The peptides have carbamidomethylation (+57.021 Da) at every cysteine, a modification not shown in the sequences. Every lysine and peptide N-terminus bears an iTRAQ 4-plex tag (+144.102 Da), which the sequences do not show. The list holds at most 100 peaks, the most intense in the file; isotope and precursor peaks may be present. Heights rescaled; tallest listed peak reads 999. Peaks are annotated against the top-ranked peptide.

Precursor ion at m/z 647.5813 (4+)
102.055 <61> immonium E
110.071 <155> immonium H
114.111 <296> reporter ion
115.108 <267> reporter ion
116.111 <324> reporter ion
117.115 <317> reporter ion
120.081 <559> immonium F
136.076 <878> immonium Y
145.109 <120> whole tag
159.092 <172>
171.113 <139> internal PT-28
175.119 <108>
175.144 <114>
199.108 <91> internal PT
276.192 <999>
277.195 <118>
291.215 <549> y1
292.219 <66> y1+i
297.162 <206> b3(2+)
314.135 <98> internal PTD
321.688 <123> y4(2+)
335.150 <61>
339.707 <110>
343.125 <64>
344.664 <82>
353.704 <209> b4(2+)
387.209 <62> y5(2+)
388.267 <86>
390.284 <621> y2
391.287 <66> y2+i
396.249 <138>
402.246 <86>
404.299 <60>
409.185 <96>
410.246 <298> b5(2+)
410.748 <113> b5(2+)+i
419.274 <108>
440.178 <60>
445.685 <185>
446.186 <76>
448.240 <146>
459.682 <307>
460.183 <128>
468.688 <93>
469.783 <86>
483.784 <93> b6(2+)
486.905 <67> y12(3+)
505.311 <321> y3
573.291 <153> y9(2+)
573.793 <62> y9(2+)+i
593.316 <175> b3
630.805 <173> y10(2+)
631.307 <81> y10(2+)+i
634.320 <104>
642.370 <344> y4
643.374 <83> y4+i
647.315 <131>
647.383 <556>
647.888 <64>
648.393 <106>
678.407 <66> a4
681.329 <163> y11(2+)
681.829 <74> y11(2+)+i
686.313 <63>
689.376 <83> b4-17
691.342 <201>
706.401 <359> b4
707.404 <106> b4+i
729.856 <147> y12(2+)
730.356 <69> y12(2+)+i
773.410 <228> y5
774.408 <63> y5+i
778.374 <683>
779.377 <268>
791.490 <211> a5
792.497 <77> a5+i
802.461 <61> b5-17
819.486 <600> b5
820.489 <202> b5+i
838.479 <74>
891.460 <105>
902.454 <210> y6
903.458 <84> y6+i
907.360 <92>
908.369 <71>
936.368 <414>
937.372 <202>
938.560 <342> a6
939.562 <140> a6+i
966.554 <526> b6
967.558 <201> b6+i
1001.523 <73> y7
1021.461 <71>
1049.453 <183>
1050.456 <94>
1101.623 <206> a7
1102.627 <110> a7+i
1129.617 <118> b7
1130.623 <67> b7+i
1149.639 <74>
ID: RYELLFYPTDGSVEMHDVK
Estimated confidence: 99%
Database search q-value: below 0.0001
Source protein: Nucleoside diphosphate kinase homolog 7 (Nme7, Q9QXL8)
Position in protein: 42-60
Species: Mus musculus
Order not fixed by the main ion series: R1-E3, G11-S12

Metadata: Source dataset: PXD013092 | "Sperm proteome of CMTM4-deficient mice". The biological source of the sample is Mus musculus. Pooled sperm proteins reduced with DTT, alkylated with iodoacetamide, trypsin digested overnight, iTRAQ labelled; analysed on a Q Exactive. Cleavage enzyme: trypsin. Spectra from Q Exactive.